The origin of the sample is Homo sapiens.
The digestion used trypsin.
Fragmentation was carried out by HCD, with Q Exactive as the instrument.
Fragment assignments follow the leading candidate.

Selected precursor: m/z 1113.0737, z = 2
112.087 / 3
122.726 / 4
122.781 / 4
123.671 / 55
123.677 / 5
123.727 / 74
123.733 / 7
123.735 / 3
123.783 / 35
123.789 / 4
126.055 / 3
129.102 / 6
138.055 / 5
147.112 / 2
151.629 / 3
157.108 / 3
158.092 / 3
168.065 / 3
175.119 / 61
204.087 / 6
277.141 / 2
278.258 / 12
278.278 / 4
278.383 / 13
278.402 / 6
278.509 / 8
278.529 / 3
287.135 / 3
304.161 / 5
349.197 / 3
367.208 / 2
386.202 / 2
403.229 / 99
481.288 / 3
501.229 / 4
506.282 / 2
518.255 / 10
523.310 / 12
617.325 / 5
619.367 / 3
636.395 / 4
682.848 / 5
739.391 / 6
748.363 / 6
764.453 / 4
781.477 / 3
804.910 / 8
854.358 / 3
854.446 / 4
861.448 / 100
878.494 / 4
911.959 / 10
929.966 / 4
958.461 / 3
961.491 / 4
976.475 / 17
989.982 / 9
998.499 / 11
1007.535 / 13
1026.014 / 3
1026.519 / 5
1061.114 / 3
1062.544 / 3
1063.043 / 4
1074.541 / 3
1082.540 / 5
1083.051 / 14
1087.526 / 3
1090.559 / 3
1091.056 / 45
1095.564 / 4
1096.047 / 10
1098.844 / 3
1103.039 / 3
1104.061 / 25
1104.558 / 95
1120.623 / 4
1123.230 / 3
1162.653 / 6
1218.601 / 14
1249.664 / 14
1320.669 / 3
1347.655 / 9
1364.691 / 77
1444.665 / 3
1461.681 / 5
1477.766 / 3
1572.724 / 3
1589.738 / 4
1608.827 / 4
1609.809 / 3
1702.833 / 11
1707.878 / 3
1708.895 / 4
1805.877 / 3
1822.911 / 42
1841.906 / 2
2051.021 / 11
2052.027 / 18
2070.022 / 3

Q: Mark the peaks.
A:
175.119	y1
304.161	y2
403.229	y3
518.255	y4
617.325	y5
748.363	y6
861.448	y7
976.475	y8
1218.601	y10
1347.655	y11
1461.681	y12
1589.738	y13
1702.833	y14
929.966	y15^2+
998.499	y16^2+
1062.544	y17^2+
367.208	b3
523.310	b4
636.395	b5
764.453	b6
878.494	b7
1007.535	b8
1120.623	b9
1249.664	b10
1364.691	b11
682.848	b11^2+
1477.766	b12
739.391	b12^2+
1608.827	b13
804.910	b13^2+
1707.878	b14
854.446	b14^2+
1822.911	b15
911.959	b15^2+
961.491	b16^2+
2051.021	b17
1026.014	b17^2+
157.108	y1-H2O
158.092	y1-NH3
287.135	y2-NH3
386.202	y3-NH3
501.229	y4-NH3
958.461	y8-H2O
1444.665	y12-NH3
1572.724	y13-NH3
1841.906	y15-NH3
989.982	y16-NH3^2+
349.197	b3-H2O
506.282	b4-NH3
619.367	b5-NH3
1805.877	b15-NH3
1104.061	parent-H2O^2+
1104.558	parent-NH3^2+
112.087	immonium R-NH3
1026.519	b17^2+ isotope
1063.043	y17^2+ isotope
1708.895	b14 isotope
2052.027	b17 isotope

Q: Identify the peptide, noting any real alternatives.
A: TKHRLQNEIEDLMVDVER - 99%

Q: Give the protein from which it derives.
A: Myosin-6 (MYH6, P13533), residues 1419 to 1436 (shared; other genes: 1).

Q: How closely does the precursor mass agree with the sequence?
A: Taking 1113.0708 as the calculated m/z, the error equals +2.6 ppm.